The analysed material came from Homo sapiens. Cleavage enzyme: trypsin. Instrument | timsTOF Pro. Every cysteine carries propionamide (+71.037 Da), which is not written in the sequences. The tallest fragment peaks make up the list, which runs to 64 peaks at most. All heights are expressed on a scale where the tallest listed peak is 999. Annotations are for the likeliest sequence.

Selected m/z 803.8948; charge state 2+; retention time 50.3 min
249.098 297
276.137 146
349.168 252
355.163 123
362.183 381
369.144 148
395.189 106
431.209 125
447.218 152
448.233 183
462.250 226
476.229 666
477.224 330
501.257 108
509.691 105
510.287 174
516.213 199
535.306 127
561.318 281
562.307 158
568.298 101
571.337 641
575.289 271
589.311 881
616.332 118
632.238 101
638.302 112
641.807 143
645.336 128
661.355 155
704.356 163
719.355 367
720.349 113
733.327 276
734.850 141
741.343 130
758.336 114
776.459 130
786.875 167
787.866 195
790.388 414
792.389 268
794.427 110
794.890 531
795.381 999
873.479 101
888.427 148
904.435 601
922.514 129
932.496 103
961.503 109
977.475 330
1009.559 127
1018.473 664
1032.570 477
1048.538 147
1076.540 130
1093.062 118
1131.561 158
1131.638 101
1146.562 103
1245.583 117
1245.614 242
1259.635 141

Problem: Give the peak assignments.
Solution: 349.168 -> y2, 462.250 -> y3, 719.355 -> y5, 790.388 -> y6, 904.435 -> y7, 1018.473 -> y8, 1131.561 -> y9, 1245.614 -> y10, 249.098 -> b2, 362.183 -> b3, 476.229 -> b4, 589.311 -> b5, 888.427 -> b8, 448.233 -> a4, 561.318 -> a5, 794.890 -> precursor-H2O++, 795.381 -> precursor-NH3++

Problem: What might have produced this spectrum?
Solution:
1. [-17.0265]-QHLNLNNAEQLCR [very high]